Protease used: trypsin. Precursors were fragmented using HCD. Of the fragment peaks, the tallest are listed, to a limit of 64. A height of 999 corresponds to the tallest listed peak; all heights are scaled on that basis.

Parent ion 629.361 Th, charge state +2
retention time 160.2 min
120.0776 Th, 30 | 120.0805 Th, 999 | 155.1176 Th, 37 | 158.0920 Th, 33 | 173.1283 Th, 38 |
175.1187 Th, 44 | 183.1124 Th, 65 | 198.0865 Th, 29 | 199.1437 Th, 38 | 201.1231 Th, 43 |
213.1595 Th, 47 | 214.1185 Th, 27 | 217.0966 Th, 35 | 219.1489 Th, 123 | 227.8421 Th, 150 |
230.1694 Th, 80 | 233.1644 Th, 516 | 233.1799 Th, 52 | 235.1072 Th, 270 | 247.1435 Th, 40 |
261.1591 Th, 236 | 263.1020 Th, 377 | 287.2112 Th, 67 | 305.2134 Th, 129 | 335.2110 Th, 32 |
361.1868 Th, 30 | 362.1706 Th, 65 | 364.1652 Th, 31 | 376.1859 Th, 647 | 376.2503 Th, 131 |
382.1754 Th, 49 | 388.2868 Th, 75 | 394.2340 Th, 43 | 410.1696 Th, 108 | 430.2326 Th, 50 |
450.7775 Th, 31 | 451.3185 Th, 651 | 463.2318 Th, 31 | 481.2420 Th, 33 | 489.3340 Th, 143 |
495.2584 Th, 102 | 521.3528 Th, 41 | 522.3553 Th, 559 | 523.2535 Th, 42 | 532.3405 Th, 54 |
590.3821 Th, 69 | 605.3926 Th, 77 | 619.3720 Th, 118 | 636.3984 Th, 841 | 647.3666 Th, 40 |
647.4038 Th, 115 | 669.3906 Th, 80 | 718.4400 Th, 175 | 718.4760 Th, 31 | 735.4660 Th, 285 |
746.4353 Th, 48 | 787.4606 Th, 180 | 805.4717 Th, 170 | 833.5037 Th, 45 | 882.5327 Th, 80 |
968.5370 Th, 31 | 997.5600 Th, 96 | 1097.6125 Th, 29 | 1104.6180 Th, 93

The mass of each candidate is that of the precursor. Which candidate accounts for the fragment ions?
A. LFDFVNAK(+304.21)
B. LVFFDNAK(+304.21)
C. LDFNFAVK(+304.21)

Answer: A (LFDFVNAK(+304.21)).

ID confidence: 99%
Fragment matches:
| m/z | ion |
|---|---|
| 451.3185 | y1 |
| 522.3553 | y2 |
| 636.3984 | y3 |
| 735.4660 | y4 |
| 882.5327 | y5 |
| 997.5600 | y6 |
| 261.1591 | b2 |
| 376.1859 | b3 |
| 523.2535 | b4 |
| 619.3720 | y3-NH3 |
| 718.4400 | y4-NH3 |
| 233.1644 | a2 |
| 495.2584 | a4 |
| 214.1185 | int. VN |
| 219.1489 | int. FV-CO |
| 235.1072 | int. FD-CO |
| 247.1435 | int. FV |
| 263.1020 | int. FD |
| 361.1868 | int. FVN |
| 362.1706 | int. DFV |
| 410.1696 | int. FDF |
| 120.0805 | imm F |
| 305.2134 | intact tag |